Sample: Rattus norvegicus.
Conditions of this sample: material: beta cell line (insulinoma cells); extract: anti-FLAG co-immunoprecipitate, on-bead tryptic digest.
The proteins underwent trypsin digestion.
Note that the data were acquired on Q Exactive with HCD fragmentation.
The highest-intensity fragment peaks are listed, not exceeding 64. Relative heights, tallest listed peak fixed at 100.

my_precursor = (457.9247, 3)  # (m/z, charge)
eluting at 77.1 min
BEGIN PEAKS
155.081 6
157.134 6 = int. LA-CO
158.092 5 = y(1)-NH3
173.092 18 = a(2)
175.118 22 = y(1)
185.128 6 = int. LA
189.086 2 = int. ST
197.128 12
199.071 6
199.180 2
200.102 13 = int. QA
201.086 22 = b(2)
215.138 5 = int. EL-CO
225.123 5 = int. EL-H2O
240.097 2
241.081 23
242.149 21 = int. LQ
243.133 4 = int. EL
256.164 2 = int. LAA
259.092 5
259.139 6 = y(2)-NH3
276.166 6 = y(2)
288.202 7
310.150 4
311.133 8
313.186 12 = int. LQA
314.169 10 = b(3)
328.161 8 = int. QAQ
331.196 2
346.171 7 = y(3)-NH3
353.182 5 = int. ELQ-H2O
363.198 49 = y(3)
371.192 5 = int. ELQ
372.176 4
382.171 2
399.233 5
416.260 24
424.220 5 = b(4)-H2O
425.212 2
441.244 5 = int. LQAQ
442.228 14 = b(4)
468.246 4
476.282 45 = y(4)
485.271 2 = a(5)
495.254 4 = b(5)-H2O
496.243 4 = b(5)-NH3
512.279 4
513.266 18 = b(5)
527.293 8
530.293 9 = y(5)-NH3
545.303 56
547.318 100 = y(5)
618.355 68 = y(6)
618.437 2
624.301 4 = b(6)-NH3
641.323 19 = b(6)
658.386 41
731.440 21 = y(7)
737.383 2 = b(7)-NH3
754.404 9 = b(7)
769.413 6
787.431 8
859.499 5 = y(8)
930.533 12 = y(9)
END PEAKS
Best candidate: AELQAQLAALSTR (very strong)
PTMs: none
Monoisotopic mass: 1370.7518 Da
Mass error: +0.4 ppm
Share of listed intensity explained: 71%
Bonds covered: 11 of 12
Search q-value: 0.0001
Protein match: Golgin A3 (Golga3, D3ZLD5)
Measured neutral mass: 1370.752 Da
Order not shown by the fragments: A1-E2